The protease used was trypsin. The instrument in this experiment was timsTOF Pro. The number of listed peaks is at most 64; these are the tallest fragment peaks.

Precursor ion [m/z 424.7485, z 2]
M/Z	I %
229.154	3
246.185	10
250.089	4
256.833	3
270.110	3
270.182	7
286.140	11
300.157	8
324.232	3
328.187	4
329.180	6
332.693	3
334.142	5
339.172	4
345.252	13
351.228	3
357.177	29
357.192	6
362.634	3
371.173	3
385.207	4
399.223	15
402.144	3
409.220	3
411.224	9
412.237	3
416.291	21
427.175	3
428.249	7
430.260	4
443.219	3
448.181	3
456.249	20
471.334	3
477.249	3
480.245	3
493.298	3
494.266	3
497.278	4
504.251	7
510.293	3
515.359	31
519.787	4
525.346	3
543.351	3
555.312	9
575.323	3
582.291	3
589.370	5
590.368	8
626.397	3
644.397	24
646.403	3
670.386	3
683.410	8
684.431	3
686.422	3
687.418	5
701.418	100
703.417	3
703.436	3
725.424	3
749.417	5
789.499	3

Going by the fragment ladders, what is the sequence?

Precursor neutral mass is 847.482 Da (m/z 424.7485, charge state 2+).

The y-ion series, read from the C-terminus, with a start of 19.018 (water plus a proton):
y2 246.185: +227.167 = possibly K + V (order not shown)
y3 345.252: +99.067 = V
y4 416.291: +71.039 = A
y5 515.359: +99.068 = V
y6 644.397: +129.038 = E
y7 701.418: +57.021 = G
From the final y ion to the full peptide (MH+): 147.07 = F

Starting from a proton (1.007), the b series reads from the N-terminus:
b 334.142: +333.135 = possibly F + W (order not shown)
b 504.251: +170.109 = possibly A + V, or G + L/I (order not shown)
MH+ minus water minus the last b ion: 326.23 = a gap, left open

So far the sequence reads FGEVAV[gap 227.167], with masses in place of the unread parts.

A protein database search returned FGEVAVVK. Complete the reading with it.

227.167: VK, 227.163 by calculation
Total: 847.480 Da calculated, 847.482 Da from the precursor.

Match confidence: 99%
Peak annotations:
229.15	y_2-NH3
246.19	y_2
270.18	int. VAV
286.14	int. GEV
300.16	int. EVA
334.14	b_3
345.25	y_3
357.18	int. GEVA
416.29	y_4
504.25	b_5
515.36	y_5
626.40	y_6-H2O
644.40	y_6
683.41	y_7-H2O
701.42	y_7